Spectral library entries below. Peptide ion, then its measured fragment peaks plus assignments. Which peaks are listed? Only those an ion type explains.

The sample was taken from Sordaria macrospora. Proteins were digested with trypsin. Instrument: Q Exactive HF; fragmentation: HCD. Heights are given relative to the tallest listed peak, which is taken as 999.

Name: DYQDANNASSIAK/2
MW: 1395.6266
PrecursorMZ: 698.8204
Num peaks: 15
101.071 269 imm. Q
129.103 69 y1-H2O
130.086 62 y1-NH3
136.076 293 imm. Y
147.113 78 y1
218.150 281 y2
244.092 113 QD internal
251.103 999 a2
279.099 80 b2
418.267 105 y4
505.299 59 y5
690.371 60 y7
804.418 116 y8
875.458 82 y9
990.484 296 y10
Estimated probability: 99%

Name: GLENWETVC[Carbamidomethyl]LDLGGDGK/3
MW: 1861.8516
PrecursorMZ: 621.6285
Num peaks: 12
129.103 923 y1-H2O
130.087 298 y1-NH3
133.043 291 imm. C(cam)
143.118 577 a2
147.113 615 y1
171.113 235 b2
204.133 231 y2
376.184 161 y4
433.207 999 y5
546.286 603 y6
661.315 526 y7
934.419 254 y9
Estimated probability: 99%

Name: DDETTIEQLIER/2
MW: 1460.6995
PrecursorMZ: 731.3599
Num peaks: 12
175.119 438 y1
203.067 202 a2
231.061 621 b2
304.162 129 y2
360.105 354 b3
530.331 168 y4
544.186 130 b5-H2O
658.386 355 y5
769.409 96 y6-H2O
787.433 999 y6
900.510 593 y7
1001.555 758 y8
Estimated probability: 99%